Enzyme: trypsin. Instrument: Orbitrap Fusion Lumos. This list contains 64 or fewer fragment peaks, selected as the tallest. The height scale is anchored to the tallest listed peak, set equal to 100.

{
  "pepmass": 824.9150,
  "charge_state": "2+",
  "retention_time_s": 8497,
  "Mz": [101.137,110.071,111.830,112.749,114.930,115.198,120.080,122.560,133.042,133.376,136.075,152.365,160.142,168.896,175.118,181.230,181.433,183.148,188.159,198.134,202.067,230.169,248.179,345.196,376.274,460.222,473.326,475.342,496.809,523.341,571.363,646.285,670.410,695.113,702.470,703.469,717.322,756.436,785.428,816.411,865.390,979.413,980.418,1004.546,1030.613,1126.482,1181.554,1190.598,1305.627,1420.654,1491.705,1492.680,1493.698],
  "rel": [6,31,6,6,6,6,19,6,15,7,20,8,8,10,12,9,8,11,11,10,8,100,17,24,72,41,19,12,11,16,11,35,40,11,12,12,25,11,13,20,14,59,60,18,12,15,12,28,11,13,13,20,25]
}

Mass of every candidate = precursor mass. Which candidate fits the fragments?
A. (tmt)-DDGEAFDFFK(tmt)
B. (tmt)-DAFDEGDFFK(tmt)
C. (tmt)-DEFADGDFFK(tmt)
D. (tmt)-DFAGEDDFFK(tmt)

Answer: A
The b and y ions that match come to 9 for A, 7 for B, 7 for C and 7 for D.

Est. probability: 0.99
Annotated peaks: {"230.169": "whole tag", "376.274": "y1", "980.418": "b7 isotope", "979.413": "b7", "460.222": "b2", "670.410": "y3", "646.285": "b4", "717.322": "b5", "345.196": "b1", "120.080": "F immonium", "523.341": "y2", "1126.482": "b8"}